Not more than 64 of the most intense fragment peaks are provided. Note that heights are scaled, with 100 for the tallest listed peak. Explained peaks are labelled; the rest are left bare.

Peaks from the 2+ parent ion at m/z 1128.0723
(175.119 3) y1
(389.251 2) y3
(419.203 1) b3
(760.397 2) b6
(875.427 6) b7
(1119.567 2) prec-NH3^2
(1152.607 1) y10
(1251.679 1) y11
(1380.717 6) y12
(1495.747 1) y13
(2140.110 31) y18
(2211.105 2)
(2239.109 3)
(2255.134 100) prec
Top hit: DFRELVDEVATLMAFEITR [90%]
Molecular formula: C100H159N25O32S; Mass error: -0.1 ppm; Explained intensity: 97%; Order not shown by the fragments: F2-R3, E4-V6, A10-E16, I17-T18

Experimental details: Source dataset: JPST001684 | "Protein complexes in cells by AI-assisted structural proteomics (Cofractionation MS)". Species of origin: Bacillus subtilis subsp. subtilis str. 168. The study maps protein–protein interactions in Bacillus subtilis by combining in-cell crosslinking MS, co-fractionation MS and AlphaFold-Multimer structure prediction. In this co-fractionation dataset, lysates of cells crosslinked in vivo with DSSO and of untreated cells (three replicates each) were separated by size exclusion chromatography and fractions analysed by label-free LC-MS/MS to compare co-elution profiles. Sample details: strain: 168. Proteins were digested with trypsin. Recorded on Q Exactive.